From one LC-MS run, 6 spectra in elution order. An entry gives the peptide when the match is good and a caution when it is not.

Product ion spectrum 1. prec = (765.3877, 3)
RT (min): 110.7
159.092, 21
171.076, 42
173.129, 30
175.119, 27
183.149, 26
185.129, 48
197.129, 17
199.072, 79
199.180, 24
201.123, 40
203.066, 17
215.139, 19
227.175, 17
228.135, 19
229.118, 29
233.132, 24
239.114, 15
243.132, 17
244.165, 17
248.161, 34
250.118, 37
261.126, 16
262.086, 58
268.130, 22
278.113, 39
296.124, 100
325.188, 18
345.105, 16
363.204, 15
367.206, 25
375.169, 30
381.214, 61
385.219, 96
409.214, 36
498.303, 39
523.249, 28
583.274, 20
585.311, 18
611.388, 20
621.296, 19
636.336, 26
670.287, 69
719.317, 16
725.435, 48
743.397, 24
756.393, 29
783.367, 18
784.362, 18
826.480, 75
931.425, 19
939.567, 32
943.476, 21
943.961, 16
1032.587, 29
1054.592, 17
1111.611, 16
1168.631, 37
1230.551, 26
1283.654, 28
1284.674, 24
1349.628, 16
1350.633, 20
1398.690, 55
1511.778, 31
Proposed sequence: [+26.0157]-DGPLNM[+15.9949]ILDDGGDLTNLIHTK
ID confidence: 90%
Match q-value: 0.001
Measured neutral mass: 2293.141 Da
Ion assignments:
159.092, 21 unassigned
171.076, 42 a2
173.129, 30 unassigned
175.119, 27 unassigned
183.149, 26 unassigned
185.129, 48 unassigned
197.129, 17 internal LT-H2O
199.072, 79 b2
199.180, 24 internal IL-CO
201.123, 40 internal LD-CO
203.066, 17 unassigned
215.139, 19 internal LT
227.175, 17 internal IL
228.135, 19 internal LN
229.118, 29 internal LD
233.132, 24 internal M[+15.9949]I-CO
239.114, 15 internal HT
243.132, 17 unassigned
244.165, 17 unassigned
248.161, 34 y2
250.118, 37 unassigned
261.126, 16 internal M[+15.9949]I
262.086, 58 internal NM[+15.9949]
268.130, 22 a3
278.113, 39 b3-H2O
296.124, 100 b3
325.188, 18 internal PLN
345.105, 16 internal DDGG
363.204, 15 unassigned
367.206, 25 y3-H2O
375.169, 30 internal LNM[+15.9949]
381.214, 61 a4
385.219, 96 y3
409.214, 36 b4
498.303, 39 y4
523.249, 28 b5
583.274, 20 unassigned
585.311, 18 internal PLNM[+15.9949]I
611.388, 20 y5
621.296, 19 unassigned
636.336, 26 unassigned
670.287, 69 b6
719.317, 16 unassigned
725.435, 48 y6
743.397, 24 unassigned
756.393, 29 y14++
783.367, 18 b7
784.362, 18 unassigned
826.480, 75 y7
931.425, 19 unassigned
939.567, 32 y8
943.476, 21 y17++
943.961, 16 unassigned
1032.587, 29 unassigned
1054.592, 17 y9
1111.611, 16 y10
1168.631, 37 y11
1230.551, 26 unassigned
1283.654, 28 y12
1284.674, 24 unassigned
1349.628, 16 unassigned
1350.633, 20 unassigned
1398.690, 55 y13
1511.778, 31 y14

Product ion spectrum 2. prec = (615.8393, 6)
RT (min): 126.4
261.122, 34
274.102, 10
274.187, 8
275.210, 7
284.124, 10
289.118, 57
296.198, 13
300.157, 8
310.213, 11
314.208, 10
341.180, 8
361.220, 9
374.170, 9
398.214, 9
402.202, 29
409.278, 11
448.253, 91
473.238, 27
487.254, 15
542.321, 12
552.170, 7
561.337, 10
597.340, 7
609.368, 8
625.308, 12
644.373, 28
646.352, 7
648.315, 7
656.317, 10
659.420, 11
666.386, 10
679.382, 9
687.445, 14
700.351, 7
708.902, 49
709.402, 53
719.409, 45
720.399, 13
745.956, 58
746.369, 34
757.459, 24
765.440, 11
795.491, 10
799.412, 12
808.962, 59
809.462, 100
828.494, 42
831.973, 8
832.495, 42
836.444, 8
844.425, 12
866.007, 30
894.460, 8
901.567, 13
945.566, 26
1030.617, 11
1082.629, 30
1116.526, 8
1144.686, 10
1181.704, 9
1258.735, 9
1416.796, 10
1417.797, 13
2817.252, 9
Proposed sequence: NSATEAAKPAKPDEKGEM[+15.9949]QVVPVLVHLLSAISSVR with an M+2 precursor
ID confidence: 75%
Not ruled out: N[+0.9840]SATEAAKPAKPDEKGEM[+15.9949]QVVPVLVHLLSAISSVR with an M+1 precursor (10%)
The extra dalton could be deamidation or an isotope peak.
Measured neutral mass: 3688.992 Da (M+2 peak)
Ion assignments (top candidate):
261.122, 34 unassigned
274.102, 10 unassigned
274.187, 8 y2
275.210, 7 unassigned
284.124, 10 unassigned
289.118, 57 unassigned
296.198, 13 internal VVP
300.157, 8 unassigned
310.213, 11 internal PVL
314.208, 10 internal LLS
341.180, 8 unassigned
361.220, 9 y3
374.170, 9 b4
398.214, 9 unassigned
402.202, 29 unassigned
409.278, 11 unassigned
448.253, 91 y4
473.238, 27 unassigned
487.254, 15 unassigned
542.321, 12 unassigned
552.170, 7 unassigned
561.337, 10 y5
597.340, 7 unassigned
609.368, 8 unassigned
625.308, 12 unassigned
644.373, 28 unassigned
646.352, 7 unassigned
648.315, 7 unassigned
656.317, 10 unassigned
659.420, 11 unassigned
666.386, 10 unassigned
679.382, 9 unassigned
687.445, 14 unassigned
700.351, 7 b20+++
708.902, 49 unassigned
709.402, 53 unassigned
719.409, 45 y7
720.399, 13 unassigned
745.956, 58 y14++
746.369, 34 unassigned
757.459, 24 unassigned
765.440, 11 unassigned
795.491, 10 y15++
799.412, 12 unassigned
808.962, 59 unassigned
809.462, 100 unassigned
828.494, 42 unassigned
831.973, 8 unassigned
832.495, 42 y8
836.444, 8 b24+++
844.425, 12 unassigned
866.007, 30 unassigned
894.460, 8 unassigned
901.567, 13 unassigned
945.566, 26 y9
1030.617, 11 unassigned
1082.629, 30 y10
1116.526, 8 unassigned
1144.686, 10 unassigned
1181.704, 9 y11
1258.735, 9 unassigned
1416.796, 10 unassigned
1417.797, 13 unassigned
2817.252, 9 unassigned

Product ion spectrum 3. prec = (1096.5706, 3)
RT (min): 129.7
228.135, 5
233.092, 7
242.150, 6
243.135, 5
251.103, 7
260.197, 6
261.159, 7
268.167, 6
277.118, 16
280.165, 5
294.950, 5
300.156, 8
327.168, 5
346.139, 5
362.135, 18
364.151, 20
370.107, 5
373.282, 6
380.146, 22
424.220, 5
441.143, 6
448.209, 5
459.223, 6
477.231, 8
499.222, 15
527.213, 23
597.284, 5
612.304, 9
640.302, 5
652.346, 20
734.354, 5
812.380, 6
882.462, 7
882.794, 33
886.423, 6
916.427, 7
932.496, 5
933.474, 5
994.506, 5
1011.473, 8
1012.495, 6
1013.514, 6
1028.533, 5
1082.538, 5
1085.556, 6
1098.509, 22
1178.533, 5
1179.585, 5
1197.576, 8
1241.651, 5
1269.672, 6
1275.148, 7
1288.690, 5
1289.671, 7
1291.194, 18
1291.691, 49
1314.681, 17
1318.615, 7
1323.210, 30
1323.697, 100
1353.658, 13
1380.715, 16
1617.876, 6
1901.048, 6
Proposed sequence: YSEFLPSM[+15.9949]QSAQGLITQ[+0.9840]VDKLSEDIDLLK with an M+2 precursor
ID confidence: 80%
Measured neutral mass: 3286.690 Da (M+2 peak)
Ion assignments:
228.135, 5 unassigned
233.092, 7 b2-H2O
242.150, 6 unassigned
243.135, 5 unassigned
251.103, 7 b2
260.197, 6 y2
261.159, 7 unassigned
268.167, 6 unassigned
277.118, 16 unassigned
280.165, 5 unassigned
294.950, 5 unassigned
300.156, 8 unassigned
327.168, 5 unassigned
346.139, 5 internal SEF-H2O
362.135, 18 b3-H2O
364.151, 20 internal SEF
370.107, 5 unassigned
373.282, 6 y3
380.146, 22 b3
424.220, 5 unassigned
441.143, 6 unassigned
448.209, 5 unassigned
459.223, 6 unassigned
477.231, 8 internal SEFL
499.222, 15 a4
527.213, 23 b4
597.284, 5 unassigned
612.304, 9 a5
640.302, 5 b5
652.346, 20 unassigned
734.354, 5 unassigned
812.380, 6 unassigned
882.462, 7 unassigned
882.794, 33 unassigned
886.423, 6 unassigned
916.427, 7 unassigned
932.496, 5 y8
933.474, 5 unassigned
994.506, 5 unassigned
1011.473, 8 unassigned
1012.495, 6 unassigned
1013.514, 6 unassigned
1028.533, 5 unassigned
1082.538, 5 unassigned
1085.556, 6 unassigned
1098.509, 22 unassigned
1178.533, 5 unassigned
1179.585, 5 unassigned
1197.576, 8 unassigned
1241.651, 5 unassigned
1269.672, 6 unassigned
1275.148, 7 y23++
1288.690, 5 y11
1289.671, 7 unassigned
1291.194, 18 unassigned
1291.691, 49 y24-CH4SO++
1314.681, 17 y24-H2O++
1318.615, 7 unassigned
1323.210, 30 unassigned
1323.697, 100 y24++
1353.658, 13 unassigned
1380.715, 16 unassigned
1617.876, 6 y14
1901.048, 6 y17

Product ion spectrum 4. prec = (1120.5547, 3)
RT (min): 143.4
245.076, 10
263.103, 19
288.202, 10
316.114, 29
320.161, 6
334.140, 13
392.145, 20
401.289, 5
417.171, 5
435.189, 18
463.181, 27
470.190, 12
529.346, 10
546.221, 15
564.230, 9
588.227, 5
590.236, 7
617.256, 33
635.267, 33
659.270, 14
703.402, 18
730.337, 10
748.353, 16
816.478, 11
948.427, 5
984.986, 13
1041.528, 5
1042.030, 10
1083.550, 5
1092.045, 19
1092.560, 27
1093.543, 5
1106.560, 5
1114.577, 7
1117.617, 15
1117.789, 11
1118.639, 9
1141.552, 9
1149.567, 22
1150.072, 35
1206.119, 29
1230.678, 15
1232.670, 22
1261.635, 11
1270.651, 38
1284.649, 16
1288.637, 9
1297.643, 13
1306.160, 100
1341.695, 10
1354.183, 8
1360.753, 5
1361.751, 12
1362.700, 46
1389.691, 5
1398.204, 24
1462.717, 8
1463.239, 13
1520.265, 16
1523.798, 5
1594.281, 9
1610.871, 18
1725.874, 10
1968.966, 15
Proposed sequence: TAFDEAIAELDTLNEDSYKDST[+27.9949]LIM[+15.9949]QLLR
ID confidence: 65%
Not ruled out: TAFDEAIAELDTLNEDSYKDS[+27.9949]TLIM[+15.9949]QLLR (25%)
Same sequence; the site is what is uncertain.
Measured neutral mass: 3358.642 Da
Ion assignments (top candidate):
245.076, 10 unassigned
263.103, 19 unassigned
288.202, 10 y2
316.114, 29 internal DEA
320.161, 6 b3
334.140, 13 internal AFD
392.145, 20 internal FDE
401.289, 5 y3
417.171, 5 b4-H2O
435.189, 18 b4
463.181, 27 internal AFDE
470.190, 12 unassigned
529.346, 10 y4
546.221, 15 b5-H2O
564.230, 9 b5
588.227, 5 unassigned
590.236, 7 unassigned
617.256, 33 b6-H2O
635.267, 33 b6
659.270, 14 unassigned
703.402, 18 unassigned
730.337, 10 b7-H2O
748.353, 16 b7
816.478, 11 unassigned
948.427, 5 b9
984.986, 13 unassigned
1041.528, 5 unassigned
1042.030, 10 y17++
1083.550, 5 y18-H2O++
1092.045, 19 unassigned
1092.560, 27 y18++
1093.543, 5 unassigned
1106.560, 5 unassigned
1114.577, 7 unassigned
1117.617, 15 unassigned
1117.789, 11 unassigned
1118.639, 9 y9
1141.552, 9 y19-NH3++
1149.567, 22 unassigned
1150.072, 35 y19++
1206.119, 29 unassigned
1230.678, 15 unassigned
1232.670, 22 unassigned
1261.635, 11 unassigned
1270.651, 38 unassigned
1284.649, 16 unassigned
1288.637, 9 unassigned
1297.643, 13 y22-H2O++
1306.160, 100 unassigned
1341.695, 10 unassigned
1354.183, 8 y23-H2O++
1360.753, 5 unassigned
1361.751, 12 y11
1362.700, 46 unassigned
1389.691, 5 y24-H2O++
1398.204, 24 unassigned
1462.717, 8 unassigned
1463.239, 13 y25++
1520.265, 16 unassigned
1523.798, 5 unassigned
1594.281, 9 y27++
1610.871, 18 unassigned
1725.874, 10 unassigned
1968.966, 15 unassigned

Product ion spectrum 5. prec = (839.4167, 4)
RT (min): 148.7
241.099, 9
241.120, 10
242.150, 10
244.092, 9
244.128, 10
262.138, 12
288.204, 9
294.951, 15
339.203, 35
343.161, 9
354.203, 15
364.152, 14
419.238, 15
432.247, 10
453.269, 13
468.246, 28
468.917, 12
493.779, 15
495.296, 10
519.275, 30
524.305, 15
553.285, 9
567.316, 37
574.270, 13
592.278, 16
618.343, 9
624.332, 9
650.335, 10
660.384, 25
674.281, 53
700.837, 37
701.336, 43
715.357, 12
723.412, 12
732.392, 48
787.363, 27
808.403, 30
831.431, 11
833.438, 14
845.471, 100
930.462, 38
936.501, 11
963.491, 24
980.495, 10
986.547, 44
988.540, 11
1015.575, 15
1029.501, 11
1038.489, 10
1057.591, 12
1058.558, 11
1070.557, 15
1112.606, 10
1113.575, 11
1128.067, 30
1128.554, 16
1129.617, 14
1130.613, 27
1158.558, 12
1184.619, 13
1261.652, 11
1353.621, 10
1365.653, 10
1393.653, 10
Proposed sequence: [+26.0157]-QAFDDAIAELDTLNEDSYKDSTLIMQLLR
ID confidence: 35%
Measured neutral mass: 3353.638 Da
Ion assignments:
241.099, 9 unassigned
241.120, 10 unassigned
242.150, 10 unassigned
244.092, 9 unassigned
244.128, 10 unassigned
262.138, 12 unassigned
288.204, 9 y2
294.951, 15 unassigned
339.203, 35 unassigned
343.161, 9 unassigned
354.203, 15 unassigned
364.152, 14 unassigned
419.238, 15 unassigned
432.247, 10 unassigned
453.269, 13 unassigned
468.246, 28 unassigned
468.917, 12 unassigned
493.779, 15 unassigned
495.296, 10 unassigned
519.275, 30 unassigned
524.305, 15 unassigned
553.285, 9 unassigned
567.316, 37 unassigned
574.270, 13 unassigned
592.278, 16 unassigned
618.343, 9 unassigned
624.332, 9 unassigned
650.335, 10 unassigned
660.384, 25 y5
674.281, 53 b6
700.837, 37 unassigned
701.336, 43 unassigned
715.357, 12 unassigned
723.412, 12 unassigned
732.392, 48 y12-NH3++
787.363, 27 b7
808.403, 30 unassigned
831.431, 11 unassigned
833.438, 14 y14-NH3++
845.471, 100 unassigned
930.462, 38 unassigned
936.501, 11 unassigned
963.491, 24 y16++
980.495, 10 unassigned
986.547, 44 unassigned
988.540, 11 unassigned
1015.575, 15 unassigned
1029.501, 11 unassigned
1038.489, 10 unassigned
1057.591, 12 unassigned
1058.558, 11 unassigned
1070.557, 15 y18++
1112.606, 10 unassigned
1113.575, 11 unassigned
1128.067, 30 y19++
1128.554, 16 unassigned
1129.617, 14 unassigned
1130.613, 27 unassigned
1158.558, 12 unassigned
1184.619, 13 y20++
1261.652, 11 unassigned
1353.621, 10 unassigned
1365.653, 10 unassigned
1393.653, 10 unassigned

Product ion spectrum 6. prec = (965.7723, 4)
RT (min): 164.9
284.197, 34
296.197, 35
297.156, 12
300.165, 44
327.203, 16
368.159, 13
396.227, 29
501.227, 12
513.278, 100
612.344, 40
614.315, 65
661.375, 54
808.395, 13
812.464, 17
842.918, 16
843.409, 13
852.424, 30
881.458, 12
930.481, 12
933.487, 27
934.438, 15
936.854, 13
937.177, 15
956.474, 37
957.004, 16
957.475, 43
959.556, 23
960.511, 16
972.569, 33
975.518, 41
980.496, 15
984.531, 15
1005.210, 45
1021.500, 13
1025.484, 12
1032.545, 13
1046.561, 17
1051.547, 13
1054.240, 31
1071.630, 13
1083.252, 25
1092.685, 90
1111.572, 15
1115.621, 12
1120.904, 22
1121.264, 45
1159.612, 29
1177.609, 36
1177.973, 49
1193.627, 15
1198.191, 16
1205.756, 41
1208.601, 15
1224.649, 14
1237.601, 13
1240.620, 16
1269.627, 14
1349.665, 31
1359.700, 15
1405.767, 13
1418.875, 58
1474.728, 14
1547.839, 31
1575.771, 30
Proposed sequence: no peptide assigned
Measured neutral mass: 3859.060 Da

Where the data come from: In terms of species, the sample is from Homo sapiens. Ultracentrifugation and iodixanol gradient isolation, RIPA lysis, SDS-PAGE gel run-in, in-gel trypsin digestion, C18 nanoLC 180 min gradient, Q Exactive Plus data-dependent MS/MS. The protease used was trypsin. Fragmentation was carried out by HCD, with Q Exactive Plus as the instrument.